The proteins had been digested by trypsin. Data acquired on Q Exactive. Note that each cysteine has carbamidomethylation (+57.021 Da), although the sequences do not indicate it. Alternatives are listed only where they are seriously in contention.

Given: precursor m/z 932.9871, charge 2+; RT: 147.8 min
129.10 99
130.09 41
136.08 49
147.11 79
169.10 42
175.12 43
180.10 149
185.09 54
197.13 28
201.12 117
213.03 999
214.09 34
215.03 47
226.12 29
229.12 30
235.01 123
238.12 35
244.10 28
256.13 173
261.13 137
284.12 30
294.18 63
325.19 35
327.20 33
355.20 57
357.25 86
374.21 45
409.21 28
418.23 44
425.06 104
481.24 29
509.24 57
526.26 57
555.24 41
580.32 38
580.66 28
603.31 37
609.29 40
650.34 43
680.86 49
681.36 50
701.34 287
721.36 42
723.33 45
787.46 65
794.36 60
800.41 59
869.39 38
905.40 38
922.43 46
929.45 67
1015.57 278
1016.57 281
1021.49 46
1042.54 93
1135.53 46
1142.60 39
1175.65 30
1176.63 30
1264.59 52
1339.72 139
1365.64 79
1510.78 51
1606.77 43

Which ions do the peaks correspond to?
- 129.10: y1-H2O
- 130.09: y1-NH3
- 147.11: y1
- 185.09: b2
- 238.12: b3-H2O
- 256.13: b3
- 284.12: PAD internal
- 325.19: PAVG internal
- 327.20: a4
- 355.20: b4
- 418.23: y4
- 509.24: b6-NH3
- 526.26: b6
- 555.24: PADAAE internal
- 701.34: y7
- 800.41: y8
- 929.45: y9
- 1042.54: y10
- 1339.72: y13
- 1510.78: y15

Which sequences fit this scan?
SPAVGNPTVIEVPADAAEK
Confidence: 0.99
Another precursor seems to contribute: LM(ox)LQTENVQANAEDFK, charge 2, m/z 933.95; its peaks: b2 261.13, y2 294.18, b3 374.21, y3 409.21, b5 603.31, y5 609.29, y6 723.33, y7 794.36, y9 1021.49, y10 1135.53, y14 1606.77